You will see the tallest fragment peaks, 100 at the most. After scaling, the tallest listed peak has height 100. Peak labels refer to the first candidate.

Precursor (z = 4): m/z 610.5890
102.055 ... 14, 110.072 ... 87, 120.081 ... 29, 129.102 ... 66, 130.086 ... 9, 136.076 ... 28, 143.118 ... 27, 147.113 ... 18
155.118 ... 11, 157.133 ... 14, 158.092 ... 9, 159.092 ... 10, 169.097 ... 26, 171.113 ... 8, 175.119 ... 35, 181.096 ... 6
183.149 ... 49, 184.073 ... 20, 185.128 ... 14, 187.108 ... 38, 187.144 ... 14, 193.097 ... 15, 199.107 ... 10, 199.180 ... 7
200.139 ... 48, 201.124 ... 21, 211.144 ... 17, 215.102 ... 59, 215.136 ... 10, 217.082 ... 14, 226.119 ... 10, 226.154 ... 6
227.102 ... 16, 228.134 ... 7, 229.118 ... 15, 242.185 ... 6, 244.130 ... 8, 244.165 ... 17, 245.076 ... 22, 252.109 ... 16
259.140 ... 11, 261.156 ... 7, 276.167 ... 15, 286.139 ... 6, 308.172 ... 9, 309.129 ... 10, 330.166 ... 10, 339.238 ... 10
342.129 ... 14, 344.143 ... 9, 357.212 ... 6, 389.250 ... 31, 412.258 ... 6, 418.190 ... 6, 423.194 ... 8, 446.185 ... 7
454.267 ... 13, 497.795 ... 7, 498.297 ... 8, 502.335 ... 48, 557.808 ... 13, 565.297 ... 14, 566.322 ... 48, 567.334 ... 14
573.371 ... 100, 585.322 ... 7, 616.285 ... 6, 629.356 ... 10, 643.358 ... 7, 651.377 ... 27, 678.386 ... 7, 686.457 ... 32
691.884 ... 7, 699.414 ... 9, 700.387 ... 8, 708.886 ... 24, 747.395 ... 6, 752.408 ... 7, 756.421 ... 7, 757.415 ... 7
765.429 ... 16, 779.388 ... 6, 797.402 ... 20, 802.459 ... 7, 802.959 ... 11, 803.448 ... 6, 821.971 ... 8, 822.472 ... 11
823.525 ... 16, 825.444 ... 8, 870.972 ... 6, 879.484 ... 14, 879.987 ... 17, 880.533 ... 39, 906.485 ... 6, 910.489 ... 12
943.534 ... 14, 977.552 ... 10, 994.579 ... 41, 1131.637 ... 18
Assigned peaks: y5 at 573.37 | imm(H) at 110.07 | b2 at 215.10 | int PI-CO at 183.15 | y4 at 502.34 | y10 2+ at 566.32 | y9 at 994.58 | y8 at 880.53 | a2 at 187.11 | y1 at 175.12 | y6 at 686.46 | y3 at 389.25 | y12 2+ at 651.38 | int GI-CO at 143.12 | y13 2+ at 708.89 | int DE at 245.08 | int DI-CO at 201.12 | b7 at 797.40 | y10 at 1131.64 | int PI at 211.14 | y16 2+ iso1 at 879.99 | int EP at 227.10 | int HN at 252.11 | y14 2+ at 765.43 | int DI at 229.12 | y2 at 276.17 | y17 2+ at 943.53 | y16 2+ at 879.48 | int DEP at 342.13 | imm(E) at 102.06 | int IA-CO at 157.13 | int DE-CO at 217.08 | int IA at 185.13 | int PIKD at 454.27 | y10-NH3 2+ at 557.81 | b8 at 910.49 | y15 2+ iso1 at 822.47 | y2-NH3 at 259.14 | int PIK at 339.24 | int EP-CO at 199.11 | int HNG at 309.13 | y9-NH3 at 977.55 | y17 3+ at 629.36 | int GIH at 308.17 | y1-NH3 at 158.09 | b3 at 344.14 | y15 2+ at 821.97 | int KD at 244.13 | y9 2+ iso1 at 498.30 | int GI at 171.11 | y9 2+ at 497.80 | y14-H2O 2+ at 756.42 | y16-NH3 2+ at 870.97 | int IKD at 357.21 | int IK at 242.19 | b7-H2O at 779.39 | y7 2+ at 412.26 | int LDG at 286.14
First choice: VDEPIKDILDGIHNGHIALLTR (confidence 99%)
PTMs: none
Theoretical neutral mass: 2438.3282 Da
Error: -0.5 ppm
Share of listed intensity explained: 69%
Taxon: Neurospora crassa
Precursor neutral mass: 2438.327 Da
Order not fixed by the main ion series: V1-D2, P4-I5, G11-I12

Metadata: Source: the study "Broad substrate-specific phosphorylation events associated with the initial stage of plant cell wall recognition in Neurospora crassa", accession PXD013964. Sample organism: Neurospora crassa. Sample conditions: strain: FGSC 2489; genotype: wild type; medium: Vogel's salts, pre-grown on 2% sucrose; treatment: glucomannodextrins; dose: 2 mM; time: 2 minute. The peptides result from digestion with trypsin. MS instrument: Q Exactive.